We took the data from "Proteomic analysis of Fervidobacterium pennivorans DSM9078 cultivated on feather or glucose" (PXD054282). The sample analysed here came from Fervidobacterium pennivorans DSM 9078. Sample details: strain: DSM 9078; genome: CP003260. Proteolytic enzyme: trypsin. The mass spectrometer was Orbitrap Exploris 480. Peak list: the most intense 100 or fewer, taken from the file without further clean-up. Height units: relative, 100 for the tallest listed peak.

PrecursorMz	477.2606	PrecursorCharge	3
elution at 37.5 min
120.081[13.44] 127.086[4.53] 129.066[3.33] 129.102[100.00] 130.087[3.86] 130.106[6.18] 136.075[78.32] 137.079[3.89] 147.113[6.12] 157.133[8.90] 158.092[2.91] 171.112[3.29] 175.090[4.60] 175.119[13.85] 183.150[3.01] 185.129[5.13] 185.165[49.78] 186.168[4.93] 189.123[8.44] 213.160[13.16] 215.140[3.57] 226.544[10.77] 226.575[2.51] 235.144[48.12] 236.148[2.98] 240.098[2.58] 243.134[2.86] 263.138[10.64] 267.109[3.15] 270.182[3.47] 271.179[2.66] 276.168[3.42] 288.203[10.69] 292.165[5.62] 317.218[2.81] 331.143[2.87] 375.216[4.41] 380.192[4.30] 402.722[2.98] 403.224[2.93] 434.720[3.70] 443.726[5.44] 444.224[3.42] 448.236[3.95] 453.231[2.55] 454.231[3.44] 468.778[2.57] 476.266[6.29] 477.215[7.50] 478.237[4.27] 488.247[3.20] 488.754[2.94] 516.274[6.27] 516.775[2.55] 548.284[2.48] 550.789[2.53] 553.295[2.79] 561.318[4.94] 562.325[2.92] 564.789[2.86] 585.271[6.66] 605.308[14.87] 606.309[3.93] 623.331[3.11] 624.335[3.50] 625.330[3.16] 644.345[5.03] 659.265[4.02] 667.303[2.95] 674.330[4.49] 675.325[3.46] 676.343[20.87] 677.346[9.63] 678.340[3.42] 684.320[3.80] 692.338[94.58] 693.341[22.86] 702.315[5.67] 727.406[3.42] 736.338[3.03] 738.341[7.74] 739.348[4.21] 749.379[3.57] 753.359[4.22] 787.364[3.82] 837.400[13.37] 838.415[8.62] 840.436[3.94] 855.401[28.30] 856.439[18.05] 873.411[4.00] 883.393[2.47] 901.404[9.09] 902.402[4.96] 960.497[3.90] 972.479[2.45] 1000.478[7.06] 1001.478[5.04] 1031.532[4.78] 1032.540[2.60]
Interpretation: IVIEHGTEAYKVA
Estimated confidence: very low, 30%
Alternatives: something unlisted, medium, 70%
Annotated peaks: 136.075 -> immonium Y; 137.079 -> immonium Y 13C; 171.112 -> y2-H2O; 185.165 -> a2; 186.168 -> a2 13C; 189.123 -> y2; 213.160 -> b2; 276.168 -> y5²⁺; 317.218 -> y3; 380.192 -> internal IEH; 488.247 -> y9²⁺; 548.284 -> b10-H2O²⁺; 838.415 -> y8